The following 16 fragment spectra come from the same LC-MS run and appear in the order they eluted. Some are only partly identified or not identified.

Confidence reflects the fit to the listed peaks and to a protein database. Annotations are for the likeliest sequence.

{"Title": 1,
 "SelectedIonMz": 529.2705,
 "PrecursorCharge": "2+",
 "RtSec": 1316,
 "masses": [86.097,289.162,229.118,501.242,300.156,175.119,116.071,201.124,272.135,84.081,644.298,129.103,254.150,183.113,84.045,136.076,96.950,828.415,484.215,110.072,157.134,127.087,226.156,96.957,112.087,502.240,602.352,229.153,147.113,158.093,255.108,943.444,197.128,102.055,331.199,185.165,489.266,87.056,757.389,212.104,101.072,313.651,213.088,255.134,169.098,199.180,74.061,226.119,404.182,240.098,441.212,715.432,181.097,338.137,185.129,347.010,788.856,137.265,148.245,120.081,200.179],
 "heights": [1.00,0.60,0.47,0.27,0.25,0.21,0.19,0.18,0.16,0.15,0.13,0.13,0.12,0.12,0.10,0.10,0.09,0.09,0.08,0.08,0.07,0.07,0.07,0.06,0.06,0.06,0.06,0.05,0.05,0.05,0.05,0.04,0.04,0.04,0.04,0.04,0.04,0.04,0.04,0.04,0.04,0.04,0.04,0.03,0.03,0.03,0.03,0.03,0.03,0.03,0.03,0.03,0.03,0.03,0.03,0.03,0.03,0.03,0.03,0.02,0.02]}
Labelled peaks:
y1: 175.119
y2: 289.162
y5: 644.298
y7: 828.415
b2: 229.118
b3: 300.156
y1-NH3: 158.093
y2-NH3: 272.135
a2: 201.124
int. LA-CO: 157.134
int. LA: 185.129
imm(L/I): 86.097
imm(N): 87.056
imm(H): 110.072
imm(R-NH3): 112.087
Call: DLALHMSNR via the M+1 peak (confidence 0.95)
Modifications: none
Residues whose order the peaks leave open: D1-L2, H5-S7

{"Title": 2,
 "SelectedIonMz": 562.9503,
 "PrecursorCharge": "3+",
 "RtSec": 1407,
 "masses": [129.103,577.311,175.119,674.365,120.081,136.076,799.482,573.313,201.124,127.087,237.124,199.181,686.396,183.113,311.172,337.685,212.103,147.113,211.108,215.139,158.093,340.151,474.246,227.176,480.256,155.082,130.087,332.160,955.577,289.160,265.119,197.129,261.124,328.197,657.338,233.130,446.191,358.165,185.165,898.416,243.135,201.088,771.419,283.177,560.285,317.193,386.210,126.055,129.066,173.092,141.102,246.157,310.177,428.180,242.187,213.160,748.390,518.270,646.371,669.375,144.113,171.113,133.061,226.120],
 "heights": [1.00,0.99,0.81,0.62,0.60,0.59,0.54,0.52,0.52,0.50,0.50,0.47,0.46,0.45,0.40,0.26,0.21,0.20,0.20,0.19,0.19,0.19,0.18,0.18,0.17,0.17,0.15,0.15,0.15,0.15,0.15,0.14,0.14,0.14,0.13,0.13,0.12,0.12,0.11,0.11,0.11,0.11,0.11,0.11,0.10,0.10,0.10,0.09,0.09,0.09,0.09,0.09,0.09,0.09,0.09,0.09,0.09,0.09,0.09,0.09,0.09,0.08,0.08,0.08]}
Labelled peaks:
y1: 175.119
y2: 246.157
y3: 317.193
y4: 480.256
y5: 577.311
y5(2+): 289.160
y6: 674.365
y6(2+): 337.685
y7: 771.419
y7(2+): 386.210
b3: 358.165
y1-NH3: 158.093
y5-NH3: 560.285
y6-NH3: 657.338
b2-H2O: 211.108
b3-H2O: 340.151
b8-H2O: 898.416
a2: 201.124
int. PYA: 332.160
int. KN[Deamidated]DS: 446.191
imm(Y): 136.076
Call: EVELKN[Deamidated]DSPPPYAAR (confidence 0.90)
Modifications: deamidation on N6
Residues whose order the peaks leave open: E1-E3, L4-S8

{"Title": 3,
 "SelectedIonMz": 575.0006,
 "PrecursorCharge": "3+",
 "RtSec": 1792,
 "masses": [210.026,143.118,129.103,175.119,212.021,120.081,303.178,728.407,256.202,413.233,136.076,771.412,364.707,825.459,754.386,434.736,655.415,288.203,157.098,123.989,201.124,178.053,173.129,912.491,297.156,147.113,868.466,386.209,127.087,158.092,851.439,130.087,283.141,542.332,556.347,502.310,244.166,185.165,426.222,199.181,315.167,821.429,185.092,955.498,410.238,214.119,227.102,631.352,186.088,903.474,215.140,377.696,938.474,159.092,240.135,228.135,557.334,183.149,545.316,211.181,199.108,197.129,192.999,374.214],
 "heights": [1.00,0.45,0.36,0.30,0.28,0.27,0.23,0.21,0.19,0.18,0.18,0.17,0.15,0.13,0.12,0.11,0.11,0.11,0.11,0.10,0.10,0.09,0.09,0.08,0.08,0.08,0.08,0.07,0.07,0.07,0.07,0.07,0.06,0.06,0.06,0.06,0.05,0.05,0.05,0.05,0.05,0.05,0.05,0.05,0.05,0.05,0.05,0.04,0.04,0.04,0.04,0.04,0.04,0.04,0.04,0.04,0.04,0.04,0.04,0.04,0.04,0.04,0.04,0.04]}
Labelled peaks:
y1: 175.119
y3: 374.214
y4: 545.316
y6: 771.412
y6(2+): 386.209
y7: 868.466
y7(2+): 434.736
y8: 955.498
b6: 542.332
b7: 655.415
y1-NH3: 158.092
y6-NH3: 754.386
y6-NH3(2+): 377.696
y7-NH3: 851.439
y7-NH3(2+): 426.222
y8-NH3: 938.474
Call: VKGGLSIISPPEK[Carbamyl]QAR (confidence 0.60)

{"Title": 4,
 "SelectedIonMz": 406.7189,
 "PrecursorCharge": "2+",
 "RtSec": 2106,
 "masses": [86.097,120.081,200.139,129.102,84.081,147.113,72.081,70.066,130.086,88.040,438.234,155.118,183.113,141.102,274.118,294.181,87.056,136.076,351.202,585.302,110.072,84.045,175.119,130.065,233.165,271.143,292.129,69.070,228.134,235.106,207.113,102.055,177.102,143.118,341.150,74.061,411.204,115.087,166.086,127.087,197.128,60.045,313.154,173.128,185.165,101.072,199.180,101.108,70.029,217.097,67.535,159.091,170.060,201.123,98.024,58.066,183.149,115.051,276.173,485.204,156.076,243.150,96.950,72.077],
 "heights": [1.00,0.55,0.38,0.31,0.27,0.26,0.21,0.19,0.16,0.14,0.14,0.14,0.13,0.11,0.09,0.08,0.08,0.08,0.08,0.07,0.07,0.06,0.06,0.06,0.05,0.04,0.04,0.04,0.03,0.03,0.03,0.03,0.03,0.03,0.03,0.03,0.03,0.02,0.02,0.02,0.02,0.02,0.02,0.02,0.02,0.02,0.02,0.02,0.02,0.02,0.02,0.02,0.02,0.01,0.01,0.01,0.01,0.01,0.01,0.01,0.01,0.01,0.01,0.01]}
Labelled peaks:
y1: 147.113
y2: 294.181
y3: 351.202
y4: 438.234
y5: 585.302
b2: 228.134
y1-H2O: 129.102
y1-NH3: 130.086
y2-H2O: 276.173
a1: 87.056
a2: 200.139
int. FS-CO: 207.113
int. FS-H2O: 217.097
int. FS: 235.106
int. FSG-H2O: 274.118
int. FSG: 292.129
imm(S): 60.045
imm(K-NH3): 84.081
imm(L/I): 86.097
imm(K): 101.108
imm(F): 120.081
Call: NIFSGFK (confidence 0.98)
Modifications: none
Peptide ends: one end was not made by the enzyme
Residues whose order the peaks leave open: N1-I2

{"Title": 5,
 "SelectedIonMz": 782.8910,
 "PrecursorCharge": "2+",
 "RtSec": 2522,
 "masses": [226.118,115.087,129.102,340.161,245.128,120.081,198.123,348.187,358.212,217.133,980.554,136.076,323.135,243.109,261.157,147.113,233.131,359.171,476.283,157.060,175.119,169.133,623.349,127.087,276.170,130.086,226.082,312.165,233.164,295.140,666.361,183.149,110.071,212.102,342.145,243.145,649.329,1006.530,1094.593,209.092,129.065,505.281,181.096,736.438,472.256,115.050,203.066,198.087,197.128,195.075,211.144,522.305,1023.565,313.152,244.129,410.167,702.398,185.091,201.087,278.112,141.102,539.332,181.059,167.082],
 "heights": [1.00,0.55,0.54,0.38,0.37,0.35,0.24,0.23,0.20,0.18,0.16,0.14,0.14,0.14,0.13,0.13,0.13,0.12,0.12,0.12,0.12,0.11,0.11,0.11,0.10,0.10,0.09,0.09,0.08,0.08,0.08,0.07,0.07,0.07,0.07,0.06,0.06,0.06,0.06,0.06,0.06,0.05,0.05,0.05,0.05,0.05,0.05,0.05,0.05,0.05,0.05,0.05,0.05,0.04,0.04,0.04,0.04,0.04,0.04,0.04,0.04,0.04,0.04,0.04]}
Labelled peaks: no assignments
Call: no confident match

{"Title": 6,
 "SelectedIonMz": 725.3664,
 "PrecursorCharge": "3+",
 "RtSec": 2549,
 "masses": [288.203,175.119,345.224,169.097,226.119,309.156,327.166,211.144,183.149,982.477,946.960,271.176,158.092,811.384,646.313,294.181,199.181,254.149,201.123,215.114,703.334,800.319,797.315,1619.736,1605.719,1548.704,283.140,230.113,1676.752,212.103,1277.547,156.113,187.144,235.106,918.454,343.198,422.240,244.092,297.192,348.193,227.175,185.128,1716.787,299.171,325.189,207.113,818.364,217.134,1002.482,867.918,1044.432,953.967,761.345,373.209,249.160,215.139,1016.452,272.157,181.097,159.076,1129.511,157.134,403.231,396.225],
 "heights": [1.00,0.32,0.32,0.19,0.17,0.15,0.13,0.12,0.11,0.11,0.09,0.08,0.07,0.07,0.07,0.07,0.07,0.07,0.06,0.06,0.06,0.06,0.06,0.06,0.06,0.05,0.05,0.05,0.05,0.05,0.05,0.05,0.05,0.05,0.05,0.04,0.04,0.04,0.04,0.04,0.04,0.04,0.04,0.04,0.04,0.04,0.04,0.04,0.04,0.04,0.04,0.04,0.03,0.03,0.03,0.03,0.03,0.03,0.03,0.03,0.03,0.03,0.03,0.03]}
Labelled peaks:
y1: 175.119
y2: 288.203
y3: 403.231
y5: 703.334
y6: 818.364
y13(2+): 811.384
y14(2+): 867.918
y15(2+): 918.454
y16(2+): 946.960
y17(2+): 982.477
b2: 211.144
y1-NH3: 158.092
y2-NH3: 271.176
b5-H2O: 422.240
a2: 183.149
int. IA-CO: 157.134
int. GT: 159.076
int. PA: 169.097
int. IA: 185.128
int. TI-CO: 187.144
int. AY-CO: 207.113
int. AGT-H2O: 212.103
int. TI: 215.139
int. PAG: 226.119
int. AGT: 230.113
int. AY: 235.106
int. LAN: 299.171
int. PAGT: 327.166
int. AGTI: 343.198
int. IAY: 348.193
Call: LPAGTIAYLANRDDNE[Carbamidomethyl]DLR (confidence 0.35); alternatively LPAGTIAYLANRDD[Carbamidomethyl]NEDLR (confidence 0.20); alternatively LPAGTIAYLANRD[Carbamidomethyl]DNEDLR (confidence 0.15)

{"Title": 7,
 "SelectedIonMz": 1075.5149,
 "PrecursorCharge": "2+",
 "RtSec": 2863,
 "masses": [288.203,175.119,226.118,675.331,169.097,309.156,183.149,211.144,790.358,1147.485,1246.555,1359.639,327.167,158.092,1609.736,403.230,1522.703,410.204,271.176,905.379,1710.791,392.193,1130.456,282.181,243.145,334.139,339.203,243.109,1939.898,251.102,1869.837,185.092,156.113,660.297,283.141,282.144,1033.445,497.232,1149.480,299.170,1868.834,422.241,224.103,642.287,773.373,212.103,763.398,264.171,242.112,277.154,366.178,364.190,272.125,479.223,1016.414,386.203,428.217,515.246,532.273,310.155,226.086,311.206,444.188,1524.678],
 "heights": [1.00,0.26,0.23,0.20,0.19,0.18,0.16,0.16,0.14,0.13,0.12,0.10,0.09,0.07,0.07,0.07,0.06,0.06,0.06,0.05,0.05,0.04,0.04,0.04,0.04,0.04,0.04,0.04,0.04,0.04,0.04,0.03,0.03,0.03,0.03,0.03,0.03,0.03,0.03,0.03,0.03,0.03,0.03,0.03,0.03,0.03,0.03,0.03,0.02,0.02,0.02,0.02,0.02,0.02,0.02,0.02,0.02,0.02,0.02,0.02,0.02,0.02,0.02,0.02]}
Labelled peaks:
y1: 175.119
y2: 288.203
y3: 403.230
y4: 532.273
y5: 675.331
y6: 790.358
y7: 905.379
y8: 1033.445
y9: 1147.485
y10: 1246.555
y11: 1359.639
y12: 1522.703
y13: 1609.736
y14: 1710.791
y16: 1868.834
y17: 1939.898
b2: 211.144
b3: 282.181
b4: 339.203
y1-NH3: 158.092
y2-NH3: 271.176
y3-NH3: 386.203
y4-NH3: 515.246
y8-NH3: 1016.414
y9-NH3: 1130.456
b3-H2O: 264.171
b5-H2O: 422.241
a2: 183.149
a4: 311.206
int. PA: 169.097
int. PAG: 226.118
int. NQ: 243.109
int. SY: 251.102
int. YL: 277.154
int. PAGT: 327.167
int. PAGTT: 428.217
y16+i: 1869.837
Call: IPAGTTSYLVNQDDE[Methyl]EDLR (confidence 0.45); alternatively LPAGTTSYLVNQDDE[Methyl]EDLR (confidence 0.45)

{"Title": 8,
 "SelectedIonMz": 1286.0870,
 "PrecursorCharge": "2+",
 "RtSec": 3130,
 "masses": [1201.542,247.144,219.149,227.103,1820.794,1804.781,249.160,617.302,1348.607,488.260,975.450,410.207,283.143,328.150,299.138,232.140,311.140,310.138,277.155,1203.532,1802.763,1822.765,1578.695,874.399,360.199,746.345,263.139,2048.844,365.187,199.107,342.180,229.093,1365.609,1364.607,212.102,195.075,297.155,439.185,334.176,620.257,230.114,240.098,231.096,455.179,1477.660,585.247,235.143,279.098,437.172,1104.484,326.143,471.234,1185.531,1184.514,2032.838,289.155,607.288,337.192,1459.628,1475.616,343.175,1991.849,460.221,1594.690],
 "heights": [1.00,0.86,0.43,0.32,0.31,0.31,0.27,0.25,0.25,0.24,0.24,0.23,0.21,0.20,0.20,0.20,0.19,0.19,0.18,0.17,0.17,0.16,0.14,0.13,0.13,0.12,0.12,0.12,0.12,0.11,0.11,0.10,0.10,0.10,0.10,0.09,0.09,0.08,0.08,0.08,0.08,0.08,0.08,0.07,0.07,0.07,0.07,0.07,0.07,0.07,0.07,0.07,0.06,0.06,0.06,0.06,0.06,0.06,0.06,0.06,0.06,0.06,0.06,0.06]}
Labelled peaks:
y2: 232.140
y3: 360.199
y4: 488.260
y5: 617.302
y6: 746.345
y7: 874.399
y8: 975.450
y9: 1104.484
y10: 1201.542
y11: 1348.607
y12: 1477.660
y13: 1578.695
y15: 1820.794
y17: 1991.849
y18: 2048.844
b2: 247.144
b3: 410.207
y3-NH3: 343.175
y4-NH3: 471.234
y10-NH3: 1184.514
y12-H2O: 1459.628
y15-H2O: 1802.763
a2: 219.149
int. PE-CO: 199.107
int. TQ-H2O: 212.102
int. PE: 227.103
int. GGN: 229.093
int. TQ: 230.114
int. ET: 231.096
int. YL-CO: 249.160
int. YL: 277.155
int. FY-CO: 283.143
int. PET-H2O: 310.138
int. FY: 311.140
int. PET: 328.150
int. YLG: 334.176
int. LGGN: 342.180
int. PETQE: 585.247
int. P[Oxidation]ETEF: 620.257
Call: VFYLGGNP[Oxidation]ETEFPETQEEQQGR (confidence 0.70)

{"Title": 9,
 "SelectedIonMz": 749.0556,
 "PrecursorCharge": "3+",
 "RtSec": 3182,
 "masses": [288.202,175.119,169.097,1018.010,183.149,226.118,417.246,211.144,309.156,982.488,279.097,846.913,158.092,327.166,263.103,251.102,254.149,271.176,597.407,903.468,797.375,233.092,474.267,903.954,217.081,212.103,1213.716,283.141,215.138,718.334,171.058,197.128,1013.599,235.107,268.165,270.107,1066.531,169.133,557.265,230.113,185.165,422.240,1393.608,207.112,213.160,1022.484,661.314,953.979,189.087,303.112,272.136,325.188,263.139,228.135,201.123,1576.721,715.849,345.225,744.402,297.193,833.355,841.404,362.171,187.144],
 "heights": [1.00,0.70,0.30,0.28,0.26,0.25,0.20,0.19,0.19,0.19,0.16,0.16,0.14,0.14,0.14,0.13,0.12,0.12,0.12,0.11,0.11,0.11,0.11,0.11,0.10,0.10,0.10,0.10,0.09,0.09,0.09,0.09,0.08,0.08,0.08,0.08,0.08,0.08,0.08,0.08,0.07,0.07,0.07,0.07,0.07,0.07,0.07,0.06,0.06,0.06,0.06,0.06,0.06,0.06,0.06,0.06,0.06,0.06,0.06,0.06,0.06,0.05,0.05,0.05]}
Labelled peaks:
y1: 175.119
y2: 288.202
y3: 417.246
y5: 718.334
y6: 833.355
y11(2+): 715.849
y12(2+): 797.375
y13(2+): 846.913
y15(2+): 953.979
y16(2+): 982.488
y17(2+): 1018.010
y18(2+): 1066.531
b2: 211.144
y1-NH3: 158.092
y2-NH3: 271.176
y12-NH3: 1576.721
b5-H2O: 422.240
a2: 183.149
int. PA: 169.097
int. IV-CO: 185.165
int. TI-CO: 187.144
int. TI-H2O: 197.128
int. AGT-H2O: 212.103
int. IV: 213.160
int. TI: 215.138
int. PAG: 226.118
int. AGT: 230.113
int. VY: 263.139
int. RD: 272.136
int. PAGT: 327.166
Call: LPAGTIVYLVNRDDE[Carbamidomethyl]DELR (confidence 0.25); alternatively LPAGTIVYLVNRDDEDE[Carbamidomethyl]LR (confidence 0.20); alternatively LPAGTIVYLVNRDD[Carbamidomethyl]EDELR (confidence 0.15); alternatively LPAGTIVYLVNRDDED[Carbamidomethyl]ELR (confidence 0.10)

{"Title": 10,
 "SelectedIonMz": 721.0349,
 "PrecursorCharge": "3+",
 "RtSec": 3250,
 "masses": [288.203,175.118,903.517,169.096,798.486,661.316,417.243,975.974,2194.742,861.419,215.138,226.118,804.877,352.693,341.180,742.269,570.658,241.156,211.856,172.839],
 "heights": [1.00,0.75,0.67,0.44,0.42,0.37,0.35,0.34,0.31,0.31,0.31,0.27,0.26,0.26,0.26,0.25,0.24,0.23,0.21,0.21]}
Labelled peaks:
y1: 175.118
y2: 288.203
y3: 417.243
y5: 661.316
y13(2+): 804.877
y14(2+): 861.419
y17(2+): 975.974
int. PA: 169.096
int. TI: 215.138
int. PAG: 226.118
Call: LPAGTIAYLVN[Deamidated]RDDEDELR (confidence 0.80)

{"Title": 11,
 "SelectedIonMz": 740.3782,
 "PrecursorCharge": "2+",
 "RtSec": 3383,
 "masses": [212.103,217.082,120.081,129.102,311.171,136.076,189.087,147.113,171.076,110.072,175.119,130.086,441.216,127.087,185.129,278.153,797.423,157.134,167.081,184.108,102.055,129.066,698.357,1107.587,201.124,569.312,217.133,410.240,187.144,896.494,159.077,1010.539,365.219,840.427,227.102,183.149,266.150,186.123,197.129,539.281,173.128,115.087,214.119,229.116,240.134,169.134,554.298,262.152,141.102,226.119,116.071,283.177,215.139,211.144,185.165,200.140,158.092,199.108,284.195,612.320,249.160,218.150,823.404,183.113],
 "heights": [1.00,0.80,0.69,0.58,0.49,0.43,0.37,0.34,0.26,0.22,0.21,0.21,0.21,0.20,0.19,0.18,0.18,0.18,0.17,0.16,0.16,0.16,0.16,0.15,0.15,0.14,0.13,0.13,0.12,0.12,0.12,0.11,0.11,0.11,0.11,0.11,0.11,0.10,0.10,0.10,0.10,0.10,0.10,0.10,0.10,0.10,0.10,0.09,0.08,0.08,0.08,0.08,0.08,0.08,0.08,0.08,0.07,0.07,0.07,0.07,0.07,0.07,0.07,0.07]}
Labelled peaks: no assignments
Call: unknown

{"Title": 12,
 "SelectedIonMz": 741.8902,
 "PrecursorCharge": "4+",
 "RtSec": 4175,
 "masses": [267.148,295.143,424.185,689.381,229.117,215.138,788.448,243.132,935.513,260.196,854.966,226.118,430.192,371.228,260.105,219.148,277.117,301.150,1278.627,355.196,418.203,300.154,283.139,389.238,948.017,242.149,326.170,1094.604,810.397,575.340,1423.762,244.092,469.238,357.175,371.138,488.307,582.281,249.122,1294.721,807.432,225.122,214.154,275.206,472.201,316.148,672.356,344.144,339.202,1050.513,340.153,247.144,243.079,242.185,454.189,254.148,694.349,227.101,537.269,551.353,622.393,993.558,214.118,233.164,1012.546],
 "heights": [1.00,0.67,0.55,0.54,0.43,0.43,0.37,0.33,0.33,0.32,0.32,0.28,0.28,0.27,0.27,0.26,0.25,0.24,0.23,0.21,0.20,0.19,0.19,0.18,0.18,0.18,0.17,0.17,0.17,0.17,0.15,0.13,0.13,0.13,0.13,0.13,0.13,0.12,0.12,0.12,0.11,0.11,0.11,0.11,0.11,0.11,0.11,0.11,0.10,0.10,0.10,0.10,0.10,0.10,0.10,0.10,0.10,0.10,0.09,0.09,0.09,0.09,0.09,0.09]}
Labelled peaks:
y2: 260.196
y3: 389.238
y4: 488.307
y5: 575.340
y6: 689.381
y7: 788.448
y8: 935.513
b2: 295.143
b3: 424.185
b4: 537.269
y2-H2O: 242.185
y3-H2O: 371.228
y6-NH3: 672.356
a2: 267.148
int. VNS-H2O: 283.139
int. VNS: 301.150
int. SVE: 316.148
int. PQL: 339.202
int. DLD: 344.144
int. PEK: 355.196
int. LQD: 357.175
int. NSVE: 430.192
int. PEKN: 469.238
int. QDLD: 472.201
int. PEKNPQ: 694.349
Call: FFEITPEKNPQLQDLDIFVNSVEIK via the M+1 peak (confidence 0.85)
Modifications: none
Residues whose order the peaks leave open: T5-I17, I24-K25

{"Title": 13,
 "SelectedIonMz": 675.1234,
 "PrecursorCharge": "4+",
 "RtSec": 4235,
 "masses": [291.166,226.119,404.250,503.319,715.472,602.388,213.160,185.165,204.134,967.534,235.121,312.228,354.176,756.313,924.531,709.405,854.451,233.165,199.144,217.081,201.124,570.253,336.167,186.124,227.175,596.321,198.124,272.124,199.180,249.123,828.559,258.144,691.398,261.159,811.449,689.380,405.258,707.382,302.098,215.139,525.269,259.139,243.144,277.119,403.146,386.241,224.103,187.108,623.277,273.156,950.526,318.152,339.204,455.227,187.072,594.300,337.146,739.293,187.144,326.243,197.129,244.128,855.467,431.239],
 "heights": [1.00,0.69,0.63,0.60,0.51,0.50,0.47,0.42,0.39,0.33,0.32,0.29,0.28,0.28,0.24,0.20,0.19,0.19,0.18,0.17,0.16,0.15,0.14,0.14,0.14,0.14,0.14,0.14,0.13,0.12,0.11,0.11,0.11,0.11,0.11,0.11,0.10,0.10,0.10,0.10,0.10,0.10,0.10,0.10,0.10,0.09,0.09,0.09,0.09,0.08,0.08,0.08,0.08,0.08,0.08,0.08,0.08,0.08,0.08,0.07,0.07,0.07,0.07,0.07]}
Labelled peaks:
y2: 204.134
y3: 291.166
y4: 404.250
y5: 503.319
y6: 602.388
y7: 715.472
y8: 828.559
y13(2+): 689.380
b2: 259.139
b5: 594.300
b6: 707.382
b7: 854.451
b8: 967.534
y2-H2O: 186.124
y2-NH3: 187.108
y3-H2O: 273.156
y4-H2O: 386.241
int. LV-CO: 185.165
int. DA: 187.072
int. TI-CO: 187.144
int. TI-H2O: 197.129
int. PQ-CO: 198.124
int. VV: 199.144
int. IL-CO: 199.180
int. LS: 201.124
int. LV: 213.160
int. TI: 215.139
int. TD: 217.081
int. PQ: 226.119
int. IL: 227.175
int. IF-CO: 233.165
int. PH: 235.121
int. LSG: 258.144
int. IF: 261.159
int. DAD: 302.098
int. LVV: 312.228
int. ILV: 326.243
int. PHT: 336.167
int. LPQ: 339.204
int. PQQ: 354.176
int. TDAD: 403.146
int. PQQT: 455.227
int. PQQTD: 570.253
int. PHTIF: 596.321
int. PHTIFL: 709.405
Call: SK[Carbamyl]PHTIFLPQQTDADFILVVLSGK (confidence 0.65); alternatively [Carbamyl]-SKPHTIFLPQQTDADFILVVLSGK (confidence 0.20)

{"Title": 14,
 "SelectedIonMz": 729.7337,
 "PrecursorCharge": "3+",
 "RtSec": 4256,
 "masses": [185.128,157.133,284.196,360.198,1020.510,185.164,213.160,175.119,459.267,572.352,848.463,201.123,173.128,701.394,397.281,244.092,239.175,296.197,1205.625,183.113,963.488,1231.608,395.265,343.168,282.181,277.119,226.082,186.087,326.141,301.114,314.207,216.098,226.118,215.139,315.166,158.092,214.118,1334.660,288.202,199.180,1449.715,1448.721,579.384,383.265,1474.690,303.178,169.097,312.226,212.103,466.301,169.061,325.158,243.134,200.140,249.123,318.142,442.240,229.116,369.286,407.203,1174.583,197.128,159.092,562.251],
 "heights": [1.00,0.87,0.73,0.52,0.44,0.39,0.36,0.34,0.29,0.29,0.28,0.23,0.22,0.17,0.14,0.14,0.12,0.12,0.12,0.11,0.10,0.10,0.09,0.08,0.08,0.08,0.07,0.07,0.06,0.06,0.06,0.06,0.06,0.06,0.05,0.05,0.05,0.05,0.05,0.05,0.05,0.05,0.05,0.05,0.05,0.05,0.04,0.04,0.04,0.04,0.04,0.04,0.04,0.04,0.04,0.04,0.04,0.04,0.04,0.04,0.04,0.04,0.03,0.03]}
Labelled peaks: no assignments
Call: unknown

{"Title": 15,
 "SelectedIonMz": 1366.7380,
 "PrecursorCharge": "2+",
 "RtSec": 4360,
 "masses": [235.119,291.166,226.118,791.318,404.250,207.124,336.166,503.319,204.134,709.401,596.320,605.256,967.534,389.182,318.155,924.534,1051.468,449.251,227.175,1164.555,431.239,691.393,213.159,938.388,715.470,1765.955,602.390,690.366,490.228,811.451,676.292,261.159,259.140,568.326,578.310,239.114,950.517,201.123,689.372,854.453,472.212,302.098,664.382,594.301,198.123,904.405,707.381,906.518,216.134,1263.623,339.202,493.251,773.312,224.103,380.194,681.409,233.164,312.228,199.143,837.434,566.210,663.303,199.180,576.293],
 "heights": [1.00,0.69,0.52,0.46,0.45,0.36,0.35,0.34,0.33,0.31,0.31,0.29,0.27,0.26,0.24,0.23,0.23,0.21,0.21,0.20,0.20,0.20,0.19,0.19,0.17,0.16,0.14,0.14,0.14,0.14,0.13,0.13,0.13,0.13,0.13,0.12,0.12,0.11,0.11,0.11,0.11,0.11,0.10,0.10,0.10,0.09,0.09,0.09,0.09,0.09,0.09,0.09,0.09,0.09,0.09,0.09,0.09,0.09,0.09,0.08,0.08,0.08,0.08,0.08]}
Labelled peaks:
y2: 204.134
y3: 291.166
y4: 404.250
y5: 503.319
y6: 602.390
y7: 715.470
b2: 259.140
b4: 493.251
b5: 594.301
b6: 707.381
b7: 854.453
b8: 967.534
b5-H2O: 576.293
b8-NH3: 950.517
int. DAD: 302.098
int. LVV: 312.228
int. PHT-H2O: 318.155
int. PHT: 336.166
int. LPQ: 339.202
int. PQY: 389.182
int. PHTL: 449.251
int. PQYT: 490.228
int. PHTLF: 596.320
int. PQYTD: 605.256
int. PQYTDA: 676.292
int. PHTLFL: 709.401
Call: SK[Carbamyl]PHTLFLPQYTDADFILVVLSGK (confidence 0.85)
Modifications: carbamylation on K2
Residues whose order the peaks leave open: S1-K2, P3-H4, P9-I17, G23-K24

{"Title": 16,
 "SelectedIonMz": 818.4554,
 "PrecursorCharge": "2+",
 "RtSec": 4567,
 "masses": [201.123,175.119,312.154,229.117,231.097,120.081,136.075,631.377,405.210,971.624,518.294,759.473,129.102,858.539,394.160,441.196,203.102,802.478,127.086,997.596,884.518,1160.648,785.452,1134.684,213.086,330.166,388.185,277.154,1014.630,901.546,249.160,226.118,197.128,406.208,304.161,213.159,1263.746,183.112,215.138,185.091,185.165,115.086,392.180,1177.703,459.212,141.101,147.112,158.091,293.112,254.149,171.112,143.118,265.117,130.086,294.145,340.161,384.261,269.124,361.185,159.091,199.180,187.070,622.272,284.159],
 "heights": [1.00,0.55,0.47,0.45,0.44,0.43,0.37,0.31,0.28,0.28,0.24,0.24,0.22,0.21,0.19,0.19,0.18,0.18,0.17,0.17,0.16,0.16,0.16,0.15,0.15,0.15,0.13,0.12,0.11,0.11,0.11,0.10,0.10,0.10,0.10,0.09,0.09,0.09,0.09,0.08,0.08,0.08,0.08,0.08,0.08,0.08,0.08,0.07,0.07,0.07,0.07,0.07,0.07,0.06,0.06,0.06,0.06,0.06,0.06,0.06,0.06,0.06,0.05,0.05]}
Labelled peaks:
y1: 175.119
y2: 304.161
y3: 405.210
y4: 518.294
y5: 631.377
y6: 802.478
y7: 901.546
y8: 1014.630
y9: 1177.703
b2: 229.117
b3: 330.166
b4: 459.212
b5: 622.272
y1-NH3: 158.091
y3-NH3: 388.185
y6-NH3: 785.452
y7-NH3: 884.518
y8-NH3: 997.596
b3-H2O: 312.154
b4-H2O: 441.196
a2: 201.123
int. LV-CO: 185.165
int. LT-H2O: 197.128
int. TE-CO: 203.102
int. TE-H2O: 213.086
int. LV: 213.159
int. LT: 215.138
int. TE: 231.097
int. YL-CO: 249.160
int. EY-CO: 265.117
int. YL: 277.154
int. EY: 293.112
int. LVK[Carbamyl]: 384.261
int. TEY: 394.160
imm(Y): 136.075
Call: DLTEYLVK[Carbamyl]ILTER (confidence 0.90)
Modifications: carbamylation on K8
Residues whose order the peaks leave open: D1-L2

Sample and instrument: Enzyme: trypsin. Fragmentation | HCD.